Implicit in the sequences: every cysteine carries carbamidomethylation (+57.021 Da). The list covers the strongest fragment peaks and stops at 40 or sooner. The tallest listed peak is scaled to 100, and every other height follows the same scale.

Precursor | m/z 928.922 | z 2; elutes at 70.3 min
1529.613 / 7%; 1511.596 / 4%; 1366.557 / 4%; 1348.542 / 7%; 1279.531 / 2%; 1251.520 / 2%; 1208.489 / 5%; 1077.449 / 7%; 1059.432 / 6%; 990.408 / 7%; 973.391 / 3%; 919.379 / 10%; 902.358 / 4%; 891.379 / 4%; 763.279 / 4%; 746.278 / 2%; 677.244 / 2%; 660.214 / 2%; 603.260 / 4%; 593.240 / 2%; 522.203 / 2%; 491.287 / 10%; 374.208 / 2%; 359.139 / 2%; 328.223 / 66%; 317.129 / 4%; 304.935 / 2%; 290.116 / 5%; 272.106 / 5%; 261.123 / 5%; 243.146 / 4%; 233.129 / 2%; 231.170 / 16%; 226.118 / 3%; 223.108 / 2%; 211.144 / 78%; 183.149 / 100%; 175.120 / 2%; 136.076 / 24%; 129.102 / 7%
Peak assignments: 231.17 y2 +IV, 328.22 y3 +P, 491.29 y4 +Y, 243.15 b2 +NK, 603.26 b5 +DNM, 763.28 b6 +C, 919.38 b8 +GV, 990.41 b9 +A, 1077.45 b10 +S, 1208.49 b11 +M, 1279.53 b12 +A, 1366.56 b13 +S, 1529.61 b14 +Y, 226.12 b2-17, 902.36 b8-17, 973.39 b9-17, 1059.43 b10-18, 1348.54 b13-18, 1511.60 b14-18, 891.38 a8, 183.15 internal PI-28, 211.14 internal PI, 233.13 internal YP-28, 261.12 internal YP, 272.11 internal ASM-18, 290.12 internal ASM, 317.13 internal CGV, 374.21 internal YPI, 136.08 imm Y
Candidate: NKDNMCGVASMASYPIV [50%] / NKDNMCGVASMASYPLV [50%]
I/L variants: identical fragment masses.
Observed mass: 1855.829 Da

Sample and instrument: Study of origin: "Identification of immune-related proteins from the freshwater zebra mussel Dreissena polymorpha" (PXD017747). The sample was obtained from Dreissena polymorpha. The proteins underwent trypsin digestion. Recorded on Q Exactive HF.